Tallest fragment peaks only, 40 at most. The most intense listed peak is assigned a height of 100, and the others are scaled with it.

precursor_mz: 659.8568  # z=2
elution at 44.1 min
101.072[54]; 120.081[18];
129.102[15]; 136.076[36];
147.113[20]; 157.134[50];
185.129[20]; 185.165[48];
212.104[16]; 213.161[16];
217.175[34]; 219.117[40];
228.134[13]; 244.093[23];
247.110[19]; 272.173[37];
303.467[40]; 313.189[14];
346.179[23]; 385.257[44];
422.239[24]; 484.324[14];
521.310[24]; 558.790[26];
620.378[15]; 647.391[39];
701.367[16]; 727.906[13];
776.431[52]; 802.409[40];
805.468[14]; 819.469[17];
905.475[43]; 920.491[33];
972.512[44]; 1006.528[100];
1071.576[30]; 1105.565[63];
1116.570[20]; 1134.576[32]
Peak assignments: y2+ +PR at 272.173 | y3+ +L at 385.257 | y4+ +V at 484.324 | y5+ +Y at 647.391 | y6+ +E at 776.431 | y7+ +E at 905.475 | y8+ +T at 1006.528 | y9+ +Q at 1134.576 | b2+ +AL at 185.129 | b3+ +Q at 313.189 | y9-H2O+ at 1116.570 | y9-H2O++ at 558.790 | a2+ at 157.134 | imm. Q at 101.072 | imm. Y at 136.076
Putative peptide: ALQTEEYVLPR
Chance of being right: 0.99
PTMs: none
Molecular formula: C59H95N15O19
Monoisotopic mass: 1317.6929 Da
Error: +4.7 ppm
Cleavages seen: 8 of 10
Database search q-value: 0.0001
Protein match: Glutamine-dependent NAD(+) synthetase (Nadsyn, Q9VYA0)
Position in protein: 135-145
Species: Drosophila melanogaster
Residues the ladder does not order: A1-L2, P10-R11
Further peaks fit a co-eluting peptide: VLGQDNAVVQFK (2+, m/z 659.36): y1+ at 147.113 | b2+ at 213.161 | y3+ at 422.239 | y4+ at 521.310 | y5+ at 620.378 | y8+ at 920.491 | y10+ at 1105.565

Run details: The specimen is from Drosophila melanogaster. Recorded for this sample: material: cultured cells; medium: Schneider's Drosophila medium; time: 48 h. Proteins were subjected to digestion with trypsin. Data were collected with HCD fragmentation on Q Exactive HF.